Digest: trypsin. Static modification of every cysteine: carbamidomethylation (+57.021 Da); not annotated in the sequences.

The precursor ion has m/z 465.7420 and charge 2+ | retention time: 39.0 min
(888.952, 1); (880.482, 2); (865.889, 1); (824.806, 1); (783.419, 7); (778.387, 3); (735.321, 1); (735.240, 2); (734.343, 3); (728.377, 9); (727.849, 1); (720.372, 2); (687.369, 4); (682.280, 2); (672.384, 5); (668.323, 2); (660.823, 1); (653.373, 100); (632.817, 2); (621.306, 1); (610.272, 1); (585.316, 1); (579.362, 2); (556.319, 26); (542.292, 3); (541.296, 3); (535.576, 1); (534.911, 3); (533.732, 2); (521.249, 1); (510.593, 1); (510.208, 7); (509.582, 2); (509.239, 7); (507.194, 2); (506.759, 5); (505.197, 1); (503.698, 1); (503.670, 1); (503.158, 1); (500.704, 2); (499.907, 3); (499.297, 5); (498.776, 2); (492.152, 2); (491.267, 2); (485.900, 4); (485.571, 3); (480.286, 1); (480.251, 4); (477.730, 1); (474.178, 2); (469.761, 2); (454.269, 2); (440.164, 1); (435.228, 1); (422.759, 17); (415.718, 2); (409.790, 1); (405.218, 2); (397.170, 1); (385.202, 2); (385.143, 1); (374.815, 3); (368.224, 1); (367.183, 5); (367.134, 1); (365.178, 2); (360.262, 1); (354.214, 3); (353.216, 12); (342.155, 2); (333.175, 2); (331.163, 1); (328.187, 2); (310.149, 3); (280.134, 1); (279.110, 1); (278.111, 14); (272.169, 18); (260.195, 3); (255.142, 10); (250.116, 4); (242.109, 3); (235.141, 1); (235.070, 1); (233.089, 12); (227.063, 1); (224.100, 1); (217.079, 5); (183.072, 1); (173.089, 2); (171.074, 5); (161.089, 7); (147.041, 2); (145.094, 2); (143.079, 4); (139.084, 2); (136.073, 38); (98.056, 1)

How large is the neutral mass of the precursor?
From (m/z − 1.00728) × 2 we get 929.469 Da.

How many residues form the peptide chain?
Length: 8 residues.

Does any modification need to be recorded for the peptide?
Modifications to report: none.

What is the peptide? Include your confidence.
1. YNPGNIPR (98%)

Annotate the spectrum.
272.169,y2
499.297,y4
556.319,y5
653.373,y6
278.111,b2
255.142,y2-NH3
368.224,y3-NH3
250.116,a2
136.073,imm. Y